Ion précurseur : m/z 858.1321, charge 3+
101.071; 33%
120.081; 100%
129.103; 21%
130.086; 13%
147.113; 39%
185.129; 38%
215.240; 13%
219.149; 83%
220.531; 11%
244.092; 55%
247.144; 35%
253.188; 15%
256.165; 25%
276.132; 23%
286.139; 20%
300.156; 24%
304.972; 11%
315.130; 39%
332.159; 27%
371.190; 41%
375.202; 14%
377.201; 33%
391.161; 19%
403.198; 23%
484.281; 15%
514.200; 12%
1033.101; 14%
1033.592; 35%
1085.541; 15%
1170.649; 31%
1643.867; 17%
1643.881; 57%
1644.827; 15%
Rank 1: VFQDALAIAPYAAAHGYPILLTEK
Conf.: high, 90%
Other candidates: none found
Modified residues: none
Molecular formula: C122H186N28O33
Explained intensity: 84%
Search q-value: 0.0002
From protein: Amidase enhancer (lytB, Q02113)
Position in protein: 192-215
Observed mass: 2571.374 Da
Identified fragments: 147.11 = y1; 377.20 = y3; 1033.59 = y9; 1170.65 = y10; 1643.88 = y15; 247.14 = b2; 375.20 = b3; 129.10 = y1-18; 130.09 = y1-17; 219.15 = a2; 185.13 = int(AL); 244.09 = int(QD); 256.17 = int(ALA); 276.13 = int(FQ); 300.16 = int(DAL); 315.13 = int(QDA); 332.16 = int(APY); 371.19 = int(DALA); 391.16 = int(FQD); 403.20 = int(APYA); 101.07 = immonium Q; 120.08 = immonium F

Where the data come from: Sample source (organism): Bacillus subtilis subsp. subtilis str. 168. Recorded for this sample: strain: 168. The digest was prepared with trypsin. The measurements were made on Q Exactive.